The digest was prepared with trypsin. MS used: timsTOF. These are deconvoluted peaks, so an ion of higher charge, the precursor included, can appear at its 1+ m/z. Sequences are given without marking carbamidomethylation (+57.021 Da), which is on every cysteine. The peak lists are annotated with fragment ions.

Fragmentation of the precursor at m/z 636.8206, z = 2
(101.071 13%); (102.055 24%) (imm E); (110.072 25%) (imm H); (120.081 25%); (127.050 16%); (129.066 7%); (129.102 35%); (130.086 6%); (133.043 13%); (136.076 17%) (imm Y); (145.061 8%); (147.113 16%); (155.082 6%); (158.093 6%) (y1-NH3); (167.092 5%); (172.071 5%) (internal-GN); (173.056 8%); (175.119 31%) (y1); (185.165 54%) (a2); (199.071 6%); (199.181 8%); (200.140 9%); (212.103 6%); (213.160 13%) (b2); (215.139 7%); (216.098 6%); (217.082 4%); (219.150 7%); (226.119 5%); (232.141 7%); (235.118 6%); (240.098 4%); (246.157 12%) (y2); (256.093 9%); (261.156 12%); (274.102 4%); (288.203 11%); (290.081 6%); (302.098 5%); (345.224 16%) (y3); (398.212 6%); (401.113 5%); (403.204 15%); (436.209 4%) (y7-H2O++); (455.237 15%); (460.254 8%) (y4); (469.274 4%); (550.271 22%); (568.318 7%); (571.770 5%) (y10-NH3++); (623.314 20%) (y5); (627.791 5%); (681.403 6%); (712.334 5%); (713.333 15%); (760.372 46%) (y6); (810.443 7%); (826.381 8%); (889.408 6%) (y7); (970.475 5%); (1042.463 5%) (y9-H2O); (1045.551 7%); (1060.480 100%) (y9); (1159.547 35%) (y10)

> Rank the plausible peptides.
1. IVGNEHYDVAR | 99%

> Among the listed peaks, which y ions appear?
y1, y2, y3, y4, y5, y6, y7, y9 and y10.

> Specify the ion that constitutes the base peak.
Identity of m/z 1060.480: y9 - the last 9 residues (GNEHYDVAR), charge 1+.

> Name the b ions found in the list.
b2.

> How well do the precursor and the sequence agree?
Theoretical m/z = 636.8202, thus error = +0.6 ppm.